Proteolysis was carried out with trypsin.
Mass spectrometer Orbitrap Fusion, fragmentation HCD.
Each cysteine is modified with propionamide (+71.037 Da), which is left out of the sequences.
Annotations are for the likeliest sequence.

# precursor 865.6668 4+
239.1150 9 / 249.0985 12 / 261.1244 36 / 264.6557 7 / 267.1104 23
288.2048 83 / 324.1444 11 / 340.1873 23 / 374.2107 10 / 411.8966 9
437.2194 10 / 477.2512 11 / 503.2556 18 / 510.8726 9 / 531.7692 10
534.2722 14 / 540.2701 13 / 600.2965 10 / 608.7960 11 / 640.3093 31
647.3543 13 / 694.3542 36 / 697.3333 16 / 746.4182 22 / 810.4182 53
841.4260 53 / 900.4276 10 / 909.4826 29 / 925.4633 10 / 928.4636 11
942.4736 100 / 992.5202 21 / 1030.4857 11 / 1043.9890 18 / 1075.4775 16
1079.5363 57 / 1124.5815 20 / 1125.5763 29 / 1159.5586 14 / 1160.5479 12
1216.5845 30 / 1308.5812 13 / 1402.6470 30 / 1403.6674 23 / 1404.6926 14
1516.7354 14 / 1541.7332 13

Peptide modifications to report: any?
Yes, list oxidation on M14.

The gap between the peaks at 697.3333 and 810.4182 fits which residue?
Gap of 113.0849 observed, consistent with residue mass 113.0841 for leucine or isoleucine (L/I).

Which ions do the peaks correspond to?
y2	288.2048
y5	694.3542
y6	841.4260
y7	942.4736
y8	1079.5363
y8^2	540.2701
y9	1216.5845
y9^2	608.7960
y10	1402.6470
y16^2	1075.4775
b2	261.1244
b3	374.2107
b4	503.2556
b5	640.3093
b6	697.3333
b7	810.4182
b8	909.4826
b10	1124.5815
b9-H2O	992.5202
HT internal	239.1150
EH-H2O internal	249.0985
EH internal	267.1104
WH internal	324.1444
PIE internal	340.1873
IEHG internal	437.2194
PIEH internal	477.2512
PIEHG internal	534.2722
PIEHGI internal	647.3543

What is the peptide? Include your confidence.
1. YPIEHGIVTNWDDM[Oxidation]EKIWHHTFYNELR [0.98]

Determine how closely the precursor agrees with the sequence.
With a calculated m/z of 865.6608, the error comes to +6.9 ppm.

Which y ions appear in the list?
y2, y5, y6, y7, y8, y9, y10 and y16.

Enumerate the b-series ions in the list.
b2, b3, b4, b5, b6, b7, b8 and b10.

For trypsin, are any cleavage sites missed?
1; cleavage was missed after K16.